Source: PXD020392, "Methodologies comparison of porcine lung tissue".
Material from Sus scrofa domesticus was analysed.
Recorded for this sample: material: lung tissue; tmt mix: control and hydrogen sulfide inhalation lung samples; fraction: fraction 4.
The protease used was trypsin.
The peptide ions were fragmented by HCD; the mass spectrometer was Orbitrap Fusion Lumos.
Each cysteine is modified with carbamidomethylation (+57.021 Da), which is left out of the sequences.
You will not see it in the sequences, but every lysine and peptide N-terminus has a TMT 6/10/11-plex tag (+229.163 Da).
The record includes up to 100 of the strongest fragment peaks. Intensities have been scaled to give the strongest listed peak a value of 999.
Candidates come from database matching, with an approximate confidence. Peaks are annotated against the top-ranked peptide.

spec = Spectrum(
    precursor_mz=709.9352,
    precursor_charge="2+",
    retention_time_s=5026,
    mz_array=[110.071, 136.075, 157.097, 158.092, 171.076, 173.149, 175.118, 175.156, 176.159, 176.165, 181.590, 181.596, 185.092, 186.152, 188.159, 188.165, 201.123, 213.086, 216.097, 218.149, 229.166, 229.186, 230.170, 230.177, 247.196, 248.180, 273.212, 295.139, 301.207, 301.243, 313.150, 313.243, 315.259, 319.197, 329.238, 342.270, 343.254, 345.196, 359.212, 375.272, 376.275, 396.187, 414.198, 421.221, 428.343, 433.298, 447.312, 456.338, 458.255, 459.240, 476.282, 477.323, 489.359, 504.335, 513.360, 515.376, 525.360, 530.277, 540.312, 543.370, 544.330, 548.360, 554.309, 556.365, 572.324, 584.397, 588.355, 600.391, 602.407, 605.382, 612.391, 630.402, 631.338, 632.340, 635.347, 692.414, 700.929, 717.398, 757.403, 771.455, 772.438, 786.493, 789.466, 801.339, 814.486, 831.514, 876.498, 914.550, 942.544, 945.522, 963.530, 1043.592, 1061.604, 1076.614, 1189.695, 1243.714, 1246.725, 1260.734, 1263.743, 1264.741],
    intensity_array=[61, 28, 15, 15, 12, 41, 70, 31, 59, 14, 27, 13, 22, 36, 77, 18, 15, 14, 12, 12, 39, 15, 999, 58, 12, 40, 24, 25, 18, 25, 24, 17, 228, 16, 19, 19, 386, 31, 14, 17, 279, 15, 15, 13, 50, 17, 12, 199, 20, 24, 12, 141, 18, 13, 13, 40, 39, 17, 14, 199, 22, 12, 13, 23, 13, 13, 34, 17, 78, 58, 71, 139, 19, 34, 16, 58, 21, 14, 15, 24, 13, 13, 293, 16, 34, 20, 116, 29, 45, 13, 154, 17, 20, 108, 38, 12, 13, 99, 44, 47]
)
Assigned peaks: y1 +K (376.275); y2 +T (477.323); y3 +Q (605.382); y4 +S (692.414); y5 +P (789.466); y6 +S (876.498); y7 +S (963.530); y8 +L (1076.614); b1 +L (343.254); b2 +L (456.338); b3 +S (543.370); b4 +S (630.402); b6 +PS (814.486); b7 +Q (942.544); b8 +T (1043.592); y3-NH3 (588.355); y5-H2O (771.455); y5-NH3 (772.438); y7-H2O (945.522); b3-H2O (525.360); b4-H2O (612.391); a1 (315.259); a2 (428.343); a3 (515.376); a4 (602.407); a6 (786.493); a7 (914.550); precursor-H2O++ (700.929); int(SP-CO) (157.097); int(SP) (185.092); int(LS) (201.123); int(SQ) (216.097); int(PSQ-H2O) (295.139); int(PSQ) (313.150); int(PSQT) (414.198); cleaved tag (230.170)
Rank 1: LLSSPSQTK (0.99)
Molecular formula: C57[13C]8H113N13[15N]2O19
Theoretical neutral mass: 1417.8546 Da
Intensity explained: 72%